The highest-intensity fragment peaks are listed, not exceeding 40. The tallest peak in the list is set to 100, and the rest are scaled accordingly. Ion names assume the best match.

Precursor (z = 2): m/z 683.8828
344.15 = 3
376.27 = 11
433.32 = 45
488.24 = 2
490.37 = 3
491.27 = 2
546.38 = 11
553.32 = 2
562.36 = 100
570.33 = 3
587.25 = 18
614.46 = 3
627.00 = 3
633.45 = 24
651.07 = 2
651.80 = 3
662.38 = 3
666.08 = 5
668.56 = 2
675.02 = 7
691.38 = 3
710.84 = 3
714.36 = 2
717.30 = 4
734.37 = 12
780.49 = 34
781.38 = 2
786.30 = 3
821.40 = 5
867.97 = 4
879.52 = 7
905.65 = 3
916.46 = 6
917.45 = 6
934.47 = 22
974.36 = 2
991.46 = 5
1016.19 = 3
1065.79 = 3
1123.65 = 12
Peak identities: 376.27 [y1]; 433.32 [y2]; 488.24 [b4]; 546.38 [y3]; 562.36 [y8^2+]; 570.33 [b5-NH3]; 587.25 [b5]; 627.00 [y9^2+]; 633.45 [y4]; 675.02 [p-H2O^2+]; 717.30 [b6-NH3]; 734.37 [b6]; 780.49 [y5]; 781.38 [y5 iso1]; 821.40 [b7]; 879.52 [y6]; 916.46 [b8-H2O]; 917.45 [b8-NH3]; 934.47 [b8]; 974.36 [b9-NH3]; 991.46 [b9]; 1123.65 [y8]
Interpretation: NEPFVFSLGK(+229.16) [99%]
Mods: a TMT 6/10/11-plex tag on K10
Chemical formula: C62[13C]4H100N13[15N]O17
Precursor mass error: +1.1 ppm
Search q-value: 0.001
From protein: Peptidyl-prolyl cis-trans isomerase FKBP5 (FKBP5, Q13451)
Location: 74-83
Protein's organism: Homo sapiens
Order not shown by the fragments: P3-F4

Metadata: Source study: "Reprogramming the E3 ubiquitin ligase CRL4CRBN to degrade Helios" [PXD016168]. Sample: Homo sapiens. Peptides were generated by digestion with trypsin. Spectra from Orbitrap Fusion Lumos, fragmentation method CID. Low-resolution MS/MS; allow 0.5 m/z on fragment masses.